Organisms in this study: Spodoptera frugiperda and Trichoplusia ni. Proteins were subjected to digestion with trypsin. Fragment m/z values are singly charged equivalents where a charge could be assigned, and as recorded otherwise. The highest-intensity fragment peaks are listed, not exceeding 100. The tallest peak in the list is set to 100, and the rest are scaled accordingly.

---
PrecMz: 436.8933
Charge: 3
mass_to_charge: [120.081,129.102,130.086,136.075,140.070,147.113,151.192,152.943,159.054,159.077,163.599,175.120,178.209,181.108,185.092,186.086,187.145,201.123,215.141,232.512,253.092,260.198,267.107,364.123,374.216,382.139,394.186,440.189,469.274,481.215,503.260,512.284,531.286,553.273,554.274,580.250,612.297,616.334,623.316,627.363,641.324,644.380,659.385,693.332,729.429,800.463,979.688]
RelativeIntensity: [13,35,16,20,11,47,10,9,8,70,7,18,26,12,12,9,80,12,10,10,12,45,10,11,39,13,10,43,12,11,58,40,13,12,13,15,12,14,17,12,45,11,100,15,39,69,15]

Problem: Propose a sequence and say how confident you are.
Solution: DAGQHALLEAQR 99%

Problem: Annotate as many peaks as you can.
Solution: 159.077: a2, 175.120: y1, 374.216: y3, 394.186: internal AGQH, 503.260: y4, 580.250: b6, 693.332: b7, 729.429: y6, 800.463: y7